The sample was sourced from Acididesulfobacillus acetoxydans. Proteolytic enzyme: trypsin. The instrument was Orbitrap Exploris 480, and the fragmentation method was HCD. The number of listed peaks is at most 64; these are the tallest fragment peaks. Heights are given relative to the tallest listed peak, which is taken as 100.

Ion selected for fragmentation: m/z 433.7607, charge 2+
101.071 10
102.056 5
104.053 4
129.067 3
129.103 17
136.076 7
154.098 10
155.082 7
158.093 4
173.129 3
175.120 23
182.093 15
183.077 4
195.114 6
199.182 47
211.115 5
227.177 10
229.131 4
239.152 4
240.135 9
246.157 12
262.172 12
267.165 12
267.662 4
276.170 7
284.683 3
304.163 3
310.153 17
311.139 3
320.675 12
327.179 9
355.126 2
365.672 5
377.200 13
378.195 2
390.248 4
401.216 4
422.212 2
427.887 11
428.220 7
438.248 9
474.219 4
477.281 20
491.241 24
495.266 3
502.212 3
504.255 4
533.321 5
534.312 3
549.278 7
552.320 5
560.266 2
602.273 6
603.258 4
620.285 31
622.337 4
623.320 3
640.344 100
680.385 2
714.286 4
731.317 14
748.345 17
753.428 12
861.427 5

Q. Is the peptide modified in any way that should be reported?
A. No modification to report.

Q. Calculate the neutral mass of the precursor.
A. From (m/z − 1.00728) × 2 we get 865.507 Da.

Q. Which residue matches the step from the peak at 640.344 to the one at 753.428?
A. Gap: 113.084 | Match: leucine or isoleucine (L/I) | Residue mass: 113.084

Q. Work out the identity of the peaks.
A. 175.12 (y1+ +R), 390.25 (y3+ +SK), 477.28 (y4+ +S), 640.34 (y5+ +Y), 320.68 (y5++), 753.43 (y6+ +I), 227.18 (b2+ +LI), 158.09 (y1-NH3+), 622.34 (y5-H2O+), 623.32 (y5-NH3+), 199.18 (a2+), 136.08 (imm(Y))

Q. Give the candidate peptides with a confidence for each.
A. LIYSSKR, probability 99%

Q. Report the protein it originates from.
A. RmlC-like jelly roll fold (DEACI_3798, A0A8S0Y0P6), residues 204 to 210.